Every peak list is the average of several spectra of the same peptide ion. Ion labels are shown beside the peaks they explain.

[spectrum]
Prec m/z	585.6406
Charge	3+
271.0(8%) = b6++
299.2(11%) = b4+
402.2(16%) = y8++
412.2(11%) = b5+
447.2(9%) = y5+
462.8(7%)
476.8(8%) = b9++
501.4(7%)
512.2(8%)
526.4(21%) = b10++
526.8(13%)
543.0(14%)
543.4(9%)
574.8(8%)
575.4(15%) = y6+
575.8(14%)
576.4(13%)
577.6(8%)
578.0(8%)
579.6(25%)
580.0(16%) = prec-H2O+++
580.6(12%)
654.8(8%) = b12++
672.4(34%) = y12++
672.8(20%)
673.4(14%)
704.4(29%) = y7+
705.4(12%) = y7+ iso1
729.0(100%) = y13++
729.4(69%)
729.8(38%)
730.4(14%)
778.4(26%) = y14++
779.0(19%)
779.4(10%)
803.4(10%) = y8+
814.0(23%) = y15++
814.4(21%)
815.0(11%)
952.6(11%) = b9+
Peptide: GAAVLKEPWVEQDAGGK
Confidence: confident, 99%
Molecular formula: C78H123N21O25
Monoisotopic mass: 1753.8999 Da
Intensity explained: 50%
Cleavages seen: 9 of 16
Protein: 4-hydroxyphenylpyruvate dioxygenase (hpd, Q6TGZ5)
Organism: Danio rerio

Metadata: The sample material stems from Danio rerio. Method used for fragmentation: CID. Fragment tolerance: 0.5 m/z.